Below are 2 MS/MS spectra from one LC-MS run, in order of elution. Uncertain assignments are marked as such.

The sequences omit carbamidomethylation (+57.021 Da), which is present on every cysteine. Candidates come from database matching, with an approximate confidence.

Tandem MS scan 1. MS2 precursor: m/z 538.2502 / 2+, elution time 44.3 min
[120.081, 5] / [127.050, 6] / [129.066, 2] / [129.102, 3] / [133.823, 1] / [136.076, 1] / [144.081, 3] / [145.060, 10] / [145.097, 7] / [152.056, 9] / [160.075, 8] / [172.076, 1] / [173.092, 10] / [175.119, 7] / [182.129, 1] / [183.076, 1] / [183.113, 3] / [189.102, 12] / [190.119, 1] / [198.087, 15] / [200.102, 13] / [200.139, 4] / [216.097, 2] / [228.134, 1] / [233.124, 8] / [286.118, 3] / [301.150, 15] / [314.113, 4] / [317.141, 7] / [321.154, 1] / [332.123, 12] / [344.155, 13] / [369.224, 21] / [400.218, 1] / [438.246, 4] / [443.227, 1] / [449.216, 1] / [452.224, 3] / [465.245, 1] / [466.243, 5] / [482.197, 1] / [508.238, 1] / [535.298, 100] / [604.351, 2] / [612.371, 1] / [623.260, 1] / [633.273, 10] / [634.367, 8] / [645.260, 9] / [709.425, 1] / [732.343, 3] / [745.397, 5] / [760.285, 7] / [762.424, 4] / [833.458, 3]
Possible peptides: unassigned
Neutral mass: 1074.486 Da

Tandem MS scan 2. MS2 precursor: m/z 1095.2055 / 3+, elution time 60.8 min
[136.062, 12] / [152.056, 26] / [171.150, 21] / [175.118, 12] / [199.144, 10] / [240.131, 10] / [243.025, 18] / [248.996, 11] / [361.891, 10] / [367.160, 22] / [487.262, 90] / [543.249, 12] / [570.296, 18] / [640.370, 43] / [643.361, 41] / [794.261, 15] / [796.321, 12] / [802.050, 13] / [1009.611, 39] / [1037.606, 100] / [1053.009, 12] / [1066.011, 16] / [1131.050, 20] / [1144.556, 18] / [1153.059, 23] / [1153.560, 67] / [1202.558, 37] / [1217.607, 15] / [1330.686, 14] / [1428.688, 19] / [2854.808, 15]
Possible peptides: not identified
Neutral mass: 3282.595 Da

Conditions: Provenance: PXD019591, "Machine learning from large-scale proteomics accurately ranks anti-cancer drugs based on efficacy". This sample is of Homo sapiens origin. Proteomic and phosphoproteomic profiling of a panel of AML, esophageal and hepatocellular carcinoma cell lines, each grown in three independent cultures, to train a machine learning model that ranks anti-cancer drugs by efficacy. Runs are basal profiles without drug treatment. The sample: material: cancer cell line. Proteins were proteolysed with trypsin. Fragmentation: HCD; instrument: Q Exactive Plus.